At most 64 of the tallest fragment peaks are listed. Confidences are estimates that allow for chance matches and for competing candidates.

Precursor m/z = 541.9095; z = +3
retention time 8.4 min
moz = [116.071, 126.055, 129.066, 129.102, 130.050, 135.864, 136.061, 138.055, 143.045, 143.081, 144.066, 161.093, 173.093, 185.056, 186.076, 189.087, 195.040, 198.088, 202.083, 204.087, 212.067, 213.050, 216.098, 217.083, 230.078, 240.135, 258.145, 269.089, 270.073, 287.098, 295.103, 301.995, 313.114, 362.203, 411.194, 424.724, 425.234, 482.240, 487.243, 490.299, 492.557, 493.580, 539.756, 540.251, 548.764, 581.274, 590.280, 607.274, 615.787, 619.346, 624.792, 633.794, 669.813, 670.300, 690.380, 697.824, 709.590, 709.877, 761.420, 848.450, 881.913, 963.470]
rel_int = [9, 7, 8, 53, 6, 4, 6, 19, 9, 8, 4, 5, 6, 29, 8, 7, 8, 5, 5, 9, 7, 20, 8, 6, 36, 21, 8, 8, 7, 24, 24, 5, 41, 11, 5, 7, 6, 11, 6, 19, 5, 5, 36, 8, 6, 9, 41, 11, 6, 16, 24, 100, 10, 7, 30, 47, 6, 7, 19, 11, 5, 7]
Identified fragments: y4 (362.203); y5 +K (490.299); y6 +E (619.346); y7 +A (690.380); y8 +A (761.420); y9 +S (848.450); y9^2 (424.724); y10 +D (963.470); y10^2 (482.240); y11^2 +D (539.756); y12^2 +T (590.280); y13^2 +S (633.794); y15^2 +GA (697.824); b2 +DN (230.078); b3 +G (287.098); y3-H2O (216.098); y4-NH3^2 (173.093); y12-H2O^2 (581.274); y13-H2O^2 (624.792); b2-H2O (212.067); b2-NH3 (213.050); b3-H2O (269.089); b3-NH3 (270.073); a2 (202.083); internal GA (129.066); internal AA (143.081); internal ST-CO (161.093); internal ST (189.087); internal TD (217.083); internal EK-H2O (240.135); internal EK (258.145)
Proposed peptides:
  DNGASTDDSAAEKKGGT (0.99)
Share of listed intensity explained: 63% | Bonds covered: 12 of 16 | From protein: Plexin domain-containing protein 2 (PLXDC2, Q6UX71) | Position in protein: 435-451 | Taxon: Homo sapiens | Neutral mass: 1622.707 Da | Residues the ladder does not order: D1-N2, K14-T17

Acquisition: Taxonomy: Homo sapiens. Recorded for this sample: material: breast milk. The fragmentation method was HCD.